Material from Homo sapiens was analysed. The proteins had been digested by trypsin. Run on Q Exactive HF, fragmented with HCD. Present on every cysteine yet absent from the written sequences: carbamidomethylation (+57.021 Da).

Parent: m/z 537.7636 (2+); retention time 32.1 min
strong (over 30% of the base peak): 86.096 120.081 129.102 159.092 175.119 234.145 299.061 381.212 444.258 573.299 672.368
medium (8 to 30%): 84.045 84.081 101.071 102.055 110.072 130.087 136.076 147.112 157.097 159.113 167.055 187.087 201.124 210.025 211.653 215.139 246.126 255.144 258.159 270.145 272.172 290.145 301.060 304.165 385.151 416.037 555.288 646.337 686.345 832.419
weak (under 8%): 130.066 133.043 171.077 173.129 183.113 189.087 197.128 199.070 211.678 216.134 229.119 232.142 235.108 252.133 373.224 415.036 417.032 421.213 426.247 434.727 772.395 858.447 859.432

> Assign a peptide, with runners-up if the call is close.
1. ESWVEATPR, very high

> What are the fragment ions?
84.045 imm. E-H2O
102.055 a1+
159.092 imm. W
175.119 y1+
189.087 a2+
199.070 b2-H2O+
252.133 int. ATP-H2O
255.144 y2-NH3+
270.145 int. ATP
272.172 y2+
385.151 b3-H2O+
421.213 y7-NH3++
426.247 y4-H2O+
444.258 y4+
555.288 y5-H2O+
573.299 y5+
672.368 y6+
858.447 y7+

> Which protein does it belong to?
Versican core protein (VCAN, P13611), residues 1617 to 1625.

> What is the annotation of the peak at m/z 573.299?
Peak m/z 573.299 -> y5+: the last 5 residues (EATPR), charge 1+.